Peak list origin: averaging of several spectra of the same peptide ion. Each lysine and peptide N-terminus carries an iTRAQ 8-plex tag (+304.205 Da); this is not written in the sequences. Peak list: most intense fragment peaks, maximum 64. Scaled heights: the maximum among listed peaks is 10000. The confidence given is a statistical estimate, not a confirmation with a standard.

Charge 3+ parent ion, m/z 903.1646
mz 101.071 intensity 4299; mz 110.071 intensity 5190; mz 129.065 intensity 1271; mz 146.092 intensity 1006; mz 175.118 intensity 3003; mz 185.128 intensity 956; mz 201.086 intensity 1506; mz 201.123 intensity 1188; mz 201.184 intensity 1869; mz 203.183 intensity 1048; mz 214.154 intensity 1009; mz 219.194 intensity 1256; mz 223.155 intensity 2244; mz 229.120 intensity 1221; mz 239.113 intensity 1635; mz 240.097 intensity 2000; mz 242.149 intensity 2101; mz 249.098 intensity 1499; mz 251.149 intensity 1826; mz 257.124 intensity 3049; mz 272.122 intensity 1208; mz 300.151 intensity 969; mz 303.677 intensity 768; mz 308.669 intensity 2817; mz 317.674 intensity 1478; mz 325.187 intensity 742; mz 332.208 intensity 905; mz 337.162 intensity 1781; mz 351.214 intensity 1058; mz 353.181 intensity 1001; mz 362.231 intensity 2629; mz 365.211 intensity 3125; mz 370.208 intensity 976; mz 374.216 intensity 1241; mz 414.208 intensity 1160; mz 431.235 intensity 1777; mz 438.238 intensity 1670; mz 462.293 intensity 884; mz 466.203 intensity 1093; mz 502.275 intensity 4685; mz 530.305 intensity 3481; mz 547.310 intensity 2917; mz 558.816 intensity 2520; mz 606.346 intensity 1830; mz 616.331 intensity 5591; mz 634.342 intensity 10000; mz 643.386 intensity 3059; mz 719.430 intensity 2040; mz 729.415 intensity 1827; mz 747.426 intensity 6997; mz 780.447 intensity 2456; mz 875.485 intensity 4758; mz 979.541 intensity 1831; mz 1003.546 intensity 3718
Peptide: GQGSIQQLLAAEVEAQHIVNAAR
Assignment confidence: 99%
Modifications: only the fixed ones; Formula: C109[13C]7H195N36[15N]O37; Calculated monoisotopic mass: 2706.4720 Da; Bonds covered: 12 of 22; Protein match: V-type proton ATPase subunit G1 (VHA-G1, O82628); Location: 6-28
Fragment matches:
  175.118 y1
  431.235 y4
  530.305 y5
  643.386 y6
  780.447 y7
  979.541 y9
  362.231 b1
  547.310 b3
  634.342 b4
  747.426 b5
  875.485 b6
  1003.546 b7
  414.208 y4-NH3
  616.331 b4-H2O
  729.415 b5-H2O
  462.293 a2
  606.346 a4
  719.430 a5
  185.128 internal LA
  201.086 internal AE
  201.123 internal SI
  214.154 internal IQ-CO
  223.155 internal HI-CO
  229.120 internal EV
  242.149 internal IQ
  251.149 internal HI
  257.124 internal QQ
  272.122 internal AAE
  300.151 internal AEV
  337.162 internal AQH
  370.208 internal IQQ
  466.203 internal EAQH
  101.071 imm Q
  110.071 imm H

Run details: This sample is of Arabidopsis thaliana origin. Fragmentation by HCD.